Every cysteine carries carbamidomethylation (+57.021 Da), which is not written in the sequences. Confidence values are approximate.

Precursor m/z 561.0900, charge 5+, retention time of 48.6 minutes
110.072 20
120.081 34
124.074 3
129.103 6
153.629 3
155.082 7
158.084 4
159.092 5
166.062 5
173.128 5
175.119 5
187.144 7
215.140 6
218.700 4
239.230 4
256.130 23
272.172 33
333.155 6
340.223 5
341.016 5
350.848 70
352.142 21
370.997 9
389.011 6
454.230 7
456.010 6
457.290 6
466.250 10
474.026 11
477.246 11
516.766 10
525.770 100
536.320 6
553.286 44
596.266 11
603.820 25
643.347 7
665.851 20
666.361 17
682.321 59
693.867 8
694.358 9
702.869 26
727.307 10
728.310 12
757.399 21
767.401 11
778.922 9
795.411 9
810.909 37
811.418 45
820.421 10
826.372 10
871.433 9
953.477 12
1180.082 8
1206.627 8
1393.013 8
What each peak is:
ion	m/z
y1 +R	175.119
y2 +P	272.172
y4 +GH	466.250
y5 +S	553.286
y6 +E	682.321
y7 +L	795.411
y9 +GT	953.477
y9++	477.246
y10++ +P	525.770
y10+++	350.848
b5	536.320
b11	1206.627
b11++	603.820
b13++ +PT	702.869
y6-NH3++	333.155
y10-H2O++	516.766
b12-H2O++	643.347
b13-H2O++	693.867
b14-H2O++	767.401
b15-H2O++	810.909
a2	173.128
int PG	155.082
int LT-CO	187.144
int LT	215.140
int PGT	256.130
imm H	110.072
imm F	120.081
b15-H2O++ isotope	811.418
Best hit: LSVHVTALTHM(+15.99)PTFSIPGTLESGHPR
Match probability: 0.90
Modifications: oxidation on M11; Monoisotopic mass: 2800.4330 Da; Bond coverage: 11 of 25; Source protein: Sialic acid-binding Ig-like lectin 12 (SIGLEC12, Q96PQ1); Species: Homo sapiens; Neutral mass: 2800.414 Da; Order not fixed by the main ion series: L1-V5, T6-M11, P12-T13, F14-I16, G18-T19, G23-H24

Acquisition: Source organism: Homo sapiens. Enzyme used for proteolysis: trypsin. How were the ions fragmented? By HCD.